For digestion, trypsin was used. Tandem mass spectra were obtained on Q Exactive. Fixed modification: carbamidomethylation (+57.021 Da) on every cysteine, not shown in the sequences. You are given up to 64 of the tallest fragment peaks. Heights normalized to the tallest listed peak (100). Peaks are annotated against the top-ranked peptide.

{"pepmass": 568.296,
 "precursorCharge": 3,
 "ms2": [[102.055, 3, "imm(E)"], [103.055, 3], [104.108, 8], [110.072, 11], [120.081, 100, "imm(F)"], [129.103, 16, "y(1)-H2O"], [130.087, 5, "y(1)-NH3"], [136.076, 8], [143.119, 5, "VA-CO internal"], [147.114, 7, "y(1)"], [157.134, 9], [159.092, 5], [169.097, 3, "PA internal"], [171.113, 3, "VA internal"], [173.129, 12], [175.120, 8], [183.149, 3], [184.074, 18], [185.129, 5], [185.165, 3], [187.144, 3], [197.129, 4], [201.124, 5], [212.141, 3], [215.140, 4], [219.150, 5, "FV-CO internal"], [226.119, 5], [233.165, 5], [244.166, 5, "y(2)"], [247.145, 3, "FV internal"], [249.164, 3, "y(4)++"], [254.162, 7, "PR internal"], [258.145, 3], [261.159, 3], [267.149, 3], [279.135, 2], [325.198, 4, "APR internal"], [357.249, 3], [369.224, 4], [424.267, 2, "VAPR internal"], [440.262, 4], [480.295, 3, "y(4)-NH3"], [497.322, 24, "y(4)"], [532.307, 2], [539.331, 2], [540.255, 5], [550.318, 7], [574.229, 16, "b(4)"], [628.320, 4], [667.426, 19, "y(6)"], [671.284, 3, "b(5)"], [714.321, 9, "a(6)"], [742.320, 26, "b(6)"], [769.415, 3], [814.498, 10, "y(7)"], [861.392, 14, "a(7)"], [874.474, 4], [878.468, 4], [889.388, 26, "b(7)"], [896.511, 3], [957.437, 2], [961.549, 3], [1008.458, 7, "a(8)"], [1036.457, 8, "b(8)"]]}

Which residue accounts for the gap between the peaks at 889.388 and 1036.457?
With a residue mass of 147.068, phenylalanine (F) matches the gap of 147.069.

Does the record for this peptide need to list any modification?
The answer is yes: acetylation on the N-terminus.

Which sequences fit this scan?
[Acetyl]-MERDPAFFVAPRPK - 99%

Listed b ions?
b4, b5, b6, b7 and b8.

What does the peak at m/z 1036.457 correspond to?
It is b(8) at m/z 1036.457: the first 8 residues (MERDPAFF), charge 1+.

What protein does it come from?
Ribosomal RNA-processing protein 17 (NCU01203, Q1K839), residues 1 to 14.

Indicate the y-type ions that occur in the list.
y1, y2, y4, y6 and y7.